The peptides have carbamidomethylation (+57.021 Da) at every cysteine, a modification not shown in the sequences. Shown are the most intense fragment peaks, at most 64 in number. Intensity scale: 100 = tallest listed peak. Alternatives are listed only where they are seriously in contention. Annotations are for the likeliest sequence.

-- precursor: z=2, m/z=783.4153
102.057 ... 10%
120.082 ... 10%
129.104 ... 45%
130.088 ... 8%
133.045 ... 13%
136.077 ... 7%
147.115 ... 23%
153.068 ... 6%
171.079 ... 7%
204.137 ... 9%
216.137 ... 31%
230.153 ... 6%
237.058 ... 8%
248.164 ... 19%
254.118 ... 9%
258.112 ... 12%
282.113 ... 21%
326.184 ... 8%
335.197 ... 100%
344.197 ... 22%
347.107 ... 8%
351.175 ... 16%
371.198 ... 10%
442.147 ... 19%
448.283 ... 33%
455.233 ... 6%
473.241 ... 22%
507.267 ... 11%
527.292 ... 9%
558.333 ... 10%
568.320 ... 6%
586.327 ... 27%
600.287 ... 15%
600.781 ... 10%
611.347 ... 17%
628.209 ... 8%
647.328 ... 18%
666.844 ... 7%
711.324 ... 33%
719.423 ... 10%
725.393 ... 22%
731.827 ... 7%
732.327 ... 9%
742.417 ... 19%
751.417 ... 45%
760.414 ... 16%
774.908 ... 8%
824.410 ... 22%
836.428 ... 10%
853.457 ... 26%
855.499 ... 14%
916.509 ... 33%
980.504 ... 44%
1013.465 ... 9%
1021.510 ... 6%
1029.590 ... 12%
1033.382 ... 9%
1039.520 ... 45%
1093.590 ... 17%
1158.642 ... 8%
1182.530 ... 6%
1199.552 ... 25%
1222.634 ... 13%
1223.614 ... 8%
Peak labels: imm E = 102.057, y1-H2O+ = 129.104, y1-NH3+ = 130.088, y1+ = 147.115, y2+ = 204.137, b2+ = 216.137, b3-H2O+ = 326.184, b3+ = 344.197, y3+ = 351.175, int. QEI = 371.198, b4-H2O+ = 455.233, b4+ = 473.241, y5+ = 507.267, a5+ = 558.333, b5-H2O+ = 568.320, b5+ = 586.327, y7-CH4SO+ = 647.328, y13-H2O++ = 666.844, y7+ = 711.324, b7-NH3+ = 725.393, b7+ = 742.417, prec-CH4SO++ = 751.417, y8-CH4SO+ = 760.414, prec-NH3++ = 774.908, y8+ = 824.410, b8+ = 855.499, y10-CH4SO+ = 916.509, y10+ = 980.504, y11-CH4SO+ = 1029.590, y11+ = 1093.590, y12-CH4SO+ = 1158.642, y12+ = 1222.634
Potential peptides:
1. SKQEIGVIGM(ox)GVM(ox)GK (confident)
Modified residues: oxidation on M10 and oxidation on M13 | Chemical formula: C65H116N18O22S2 | Precursor mass error: +13.2 ppm | Explained intensity: 54% | Protein match: 6-phosphogluconate dehydrogenase, decarboxylating (gndA, A0A1D2LDY5) | Protein's organism: Brochothrix thermosphacta | Residues whose order the peaks leave open: S1-K2, G6-V7, G9-M10, G11-V12

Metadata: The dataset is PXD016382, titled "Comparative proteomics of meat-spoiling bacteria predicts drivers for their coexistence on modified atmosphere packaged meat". The enzyme used for digestion was trypsin. MS/MS on Q Exactive HF-X, fragmentation by HCD.